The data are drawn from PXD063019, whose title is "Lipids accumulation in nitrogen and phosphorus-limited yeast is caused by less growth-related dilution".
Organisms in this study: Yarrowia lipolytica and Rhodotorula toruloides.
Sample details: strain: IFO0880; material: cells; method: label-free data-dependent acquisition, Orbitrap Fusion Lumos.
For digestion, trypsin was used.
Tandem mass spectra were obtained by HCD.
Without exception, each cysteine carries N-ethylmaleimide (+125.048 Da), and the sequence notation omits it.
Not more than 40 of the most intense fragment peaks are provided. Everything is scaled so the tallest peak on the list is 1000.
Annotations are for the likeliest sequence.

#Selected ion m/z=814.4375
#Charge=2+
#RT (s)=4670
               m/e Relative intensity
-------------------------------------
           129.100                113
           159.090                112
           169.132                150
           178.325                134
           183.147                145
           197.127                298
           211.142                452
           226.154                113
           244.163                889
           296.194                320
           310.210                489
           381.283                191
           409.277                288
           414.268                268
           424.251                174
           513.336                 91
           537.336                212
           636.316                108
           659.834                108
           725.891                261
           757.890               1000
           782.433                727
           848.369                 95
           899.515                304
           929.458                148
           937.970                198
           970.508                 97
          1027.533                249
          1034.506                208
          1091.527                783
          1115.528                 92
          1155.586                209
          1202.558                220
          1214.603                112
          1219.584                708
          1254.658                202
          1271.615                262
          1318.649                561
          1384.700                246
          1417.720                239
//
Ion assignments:
y2+ +PK: 244.163
y4+ +GL: 414.268
y5+ +V: 513.336
y9+: 1034.506
y10+ +G: 1091.527
y11+ +Q: 1219.584
y12+ +V: 1318.649
y12++: 659.834
y13+ +V: 1417.720
y14++ +P: 757.890
b2+ +IP: 211.142
b3+ +V: 310.210
b4+ +V: 409.277
b5+ +Q: 537.336
b9+: 929.458
b10+ +W: 1115.528
b11+ +V: 1214.603
b12+ +G: 1271.615
b13+ +L: 1384.700
y1-H2O+: 129.100
y2-H2O+: 226.154
y9-CH4SO+: 970.508
y10-CH4SO+: 1027.533
y11-CH4SO+: 1155.586
y11-NH3+: 1202.558
y12-CH4SO+: 1254.658
y14-CH4SO++: 725.891
a2+: 183.147
a4+: 381.283
precursor-CH4SO++: 782.433
internal-PV-CO: 169.132
internal-PV: 197.127
internal-PVV: 296.194
internal-PVVQ: 424.251
immonium W: 159.090
First choice: IPVVQGGMM(ox)WVGLPK [weak, 50%] / IPVVQGGM(ox)MWVGLPK [weak, 45%]
Too few site-determining ions to place the modification firmly.
Neutral mass: 1626.860 Da